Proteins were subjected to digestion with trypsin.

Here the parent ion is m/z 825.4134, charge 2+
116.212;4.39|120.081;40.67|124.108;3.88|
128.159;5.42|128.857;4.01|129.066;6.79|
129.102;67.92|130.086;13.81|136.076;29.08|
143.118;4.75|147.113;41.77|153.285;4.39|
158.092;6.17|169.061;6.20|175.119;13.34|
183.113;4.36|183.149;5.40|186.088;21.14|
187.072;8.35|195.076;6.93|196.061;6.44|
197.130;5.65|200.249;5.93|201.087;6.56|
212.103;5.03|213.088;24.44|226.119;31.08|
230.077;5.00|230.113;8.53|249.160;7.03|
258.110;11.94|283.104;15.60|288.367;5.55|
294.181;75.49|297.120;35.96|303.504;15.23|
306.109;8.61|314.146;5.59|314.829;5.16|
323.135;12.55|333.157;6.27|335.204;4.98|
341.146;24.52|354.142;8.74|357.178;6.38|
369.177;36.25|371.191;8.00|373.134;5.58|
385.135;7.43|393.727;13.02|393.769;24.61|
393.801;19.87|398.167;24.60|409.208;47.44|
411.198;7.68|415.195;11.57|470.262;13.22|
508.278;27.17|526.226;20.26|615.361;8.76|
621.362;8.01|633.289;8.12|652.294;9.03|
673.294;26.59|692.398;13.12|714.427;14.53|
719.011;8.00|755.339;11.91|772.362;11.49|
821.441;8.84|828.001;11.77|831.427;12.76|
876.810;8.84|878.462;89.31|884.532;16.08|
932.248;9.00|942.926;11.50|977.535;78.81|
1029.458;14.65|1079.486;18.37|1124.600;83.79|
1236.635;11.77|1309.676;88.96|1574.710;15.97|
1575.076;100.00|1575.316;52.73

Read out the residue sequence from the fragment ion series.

For the precursor at m/z 825.4134 in charge state 2+, the neutral mass is 1648.812 Da.

The y series goes from the C-terminus, and its starting value is water plus a proton (19.018):
y1 147.113: +128.095 = K
y2 294.181: +147.068 = F
y3 409.208: +115.027 = D
y4 508.278: +99.070 = V
y5 621.362: +113.084 = L/I
y6 692.398: +71.036 = A
y7 821.441: +129.043 = E
y8 878.462: +57.021 = G
y9 977.535: +99.073 = V
y10 1124.600: +147.065 = F
y12 1309.676: +185.076 = tentatively A + N, or G + Q, order unknown
How far from the last y ion to MH+? 340.14 = an unread stretch

The b ladder begins at 1.007 (a proton) and is read from the N-terminus:
b2 213.088: +212.081 = tentatively D + P, order unknown
b3 341.146: +128.058 = Q
b4 398.167: +57.021 = G
b5 526.226: +128.059 = Q
b6 673.294: +147.068 = F
b7 772.362: +99.068 = V
b ion 1029.458: +257.096 = tentatively C(+57.02) + P, or E + Q, order unknown

What the steps support is {212.081}QGQFVGEALVDFK; they leave the rest open. Leu and Ile weigh the same, so both are written L.

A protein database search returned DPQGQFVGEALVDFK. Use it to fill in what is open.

Gap 212.081 -> DP (212.080)
The peptide's calculated mass is 1648.810 Da.

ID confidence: 0.99
Peak identities:
mz,ion
147.113,y1
294.181,y2
409.208,y3
508.278,y4
621.362,y5
692.398,y6
821.441,y7
878.462,y8
977.535,y9
1124.600,y10
1309.676,y12
213.088,b2
341.146,b3
398.167,b4
526.226,b5
673.294,b6
772.362,b7
1029.458,b10
129.102,y1-H2O
130.086,y1-NH3
195.076,b2-H2O
323.135,b3-H2O
755.339,b7-NH3
158.092,internal QG-CO
169.061,internal GE-H2O
186.088,internal QG
187.072,internal GE
201.087,internal EA
226.119,internal PQ
258.110,internal GEA
314.146,internal QGQ
333.157,internal GQF
357.178,internal VGEA
371.191,internal GEAL
411.198,internal PQGQ
120.081,imm F